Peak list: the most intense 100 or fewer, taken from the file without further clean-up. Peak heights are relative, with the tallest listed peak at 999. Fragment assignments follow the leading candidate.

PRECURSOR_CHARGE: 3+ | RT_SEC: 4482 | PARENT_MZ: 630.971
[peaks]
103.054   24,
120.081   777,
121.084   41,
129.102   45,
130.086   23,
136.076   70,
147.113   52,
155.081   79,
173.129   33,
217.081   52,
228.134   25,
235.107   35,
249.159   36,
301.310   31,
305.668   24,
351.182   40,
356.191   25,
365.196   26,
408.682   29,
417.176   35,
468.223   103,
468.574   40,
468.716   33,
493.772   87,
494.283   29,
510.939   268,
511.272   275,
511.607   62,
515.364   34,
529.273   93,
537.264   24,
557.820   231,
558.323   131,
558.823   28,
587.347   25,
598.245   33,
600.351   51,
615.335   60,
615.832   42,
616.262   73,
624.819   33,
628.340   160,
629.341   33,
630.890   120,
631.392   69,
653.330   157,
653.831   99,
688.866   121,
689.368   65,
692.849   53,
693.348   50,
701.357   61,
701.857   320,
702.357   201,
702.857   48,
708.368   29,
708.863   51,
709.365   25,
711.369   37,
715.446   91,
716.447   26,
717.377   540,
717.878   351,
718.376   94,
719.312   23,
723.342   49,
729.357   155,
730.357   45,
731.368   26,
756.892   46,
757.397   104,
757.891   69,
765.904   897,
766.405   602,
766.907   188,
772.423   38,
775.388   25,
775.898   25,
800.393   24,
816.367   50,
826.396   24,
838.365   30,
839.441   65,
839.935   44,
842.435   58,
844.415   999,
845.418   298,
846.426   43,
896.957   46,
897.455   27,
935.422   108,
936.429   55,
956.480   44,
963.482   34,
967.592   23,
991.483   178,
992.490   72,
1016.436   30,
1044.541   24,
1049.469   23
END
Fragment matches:
Imm-F 120.081
Imm-F M+1 121.084
y1-H2O 129.102
y1-NH3 130.086
y1 147.113
a2 217.081
y7++ 468.223
y4 537.264
b5 616.262
a6 701.357
y5 723.342
b6 729.357
b6 M+1 730.357
y6 838.365
b7 842.435
y7 935.422
y7 M+1 936.429
b8 956.480
y8 1049.469
Proposed peptides:
1. EN(+0.98)RQSIINPDWNFEK [85%]
2. ENRQ(+0.98)SIINPDWNFEK [10%]
Localization is not certain.
Formula: C83H123N23O28; Calculated mass: 1889.8908 Da; Backbone bonds with an ion: 8 of 14; Protein: Vesicle-fusing ATPase (Nsf, P46460)

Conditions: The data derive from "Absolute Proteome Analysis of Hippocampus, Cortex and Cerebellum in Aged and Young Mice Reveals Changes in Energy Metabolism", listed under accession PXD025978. Species of origin: Mus musculus. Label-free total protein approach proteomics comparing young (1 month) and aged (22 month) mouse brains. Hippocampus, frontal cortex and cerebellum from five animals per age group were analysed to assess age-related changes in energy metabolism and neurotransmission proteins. Sample conditions: strain: C57BL/10J; extract: SDS lysate, MED FASP LysC and trypsin digest. The proteins were cleaved with trypsin. How were the spectra acquired? On Q Exactive HF, using HCD.